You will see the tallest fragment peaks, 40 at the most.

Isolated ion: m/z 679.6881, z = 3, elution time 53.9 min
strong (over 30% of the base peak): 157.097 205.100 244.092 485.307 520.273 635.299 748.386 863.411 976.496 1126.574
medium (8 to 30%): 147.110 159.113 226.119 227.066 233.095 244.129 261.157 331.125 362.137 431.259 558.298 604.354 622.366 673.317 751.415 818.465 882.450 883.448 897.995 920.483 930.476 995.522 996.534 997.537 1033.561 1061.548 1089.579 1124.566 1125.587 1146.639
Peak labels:
147.110 → y1+ +K
261.157 → y2+ +N
520.273 → y5+ +GTT
635.299 → y6+ +D
748.386 → y7+ +L
863.411 → y8+ +D
976.496 → y9+ +I
1089.579 → y10+ +L
244.092 → b2+ +DQ
331.125 → b3+ +S
673.317 → b6+ +KVD
1061.548 → b9+ +KFL
244.129 → y2-NH3+
227.066 → b2-NH3+
930.476 → b8-H2O+
Sequence: DQSKVDKFLIDLDGTTNK
How sure: very high, 99%
Could also be: none
Modifications: none
Bond coverage: 11 of 17
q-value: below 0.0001
From protein: Enolase (SMACR_00379, A0A8S8ZQ61)
Observed mass: 2036.042 Da
Residues whose order the peaks leave open: D1-Q2, K4-D6, K7-F8, G14-T16

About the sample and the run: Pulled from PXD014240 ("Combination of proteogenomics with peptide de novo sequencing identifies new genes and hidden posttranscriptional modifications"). Sampled organism(s): Sordaria macrospora. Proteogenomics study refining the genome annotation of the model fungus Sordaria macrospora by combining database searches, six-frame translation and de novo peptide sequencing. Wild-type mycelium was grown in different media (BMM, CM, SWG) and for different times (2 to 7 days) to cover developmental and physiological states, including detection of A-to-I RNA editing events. The peptides result from digestion with trypsin.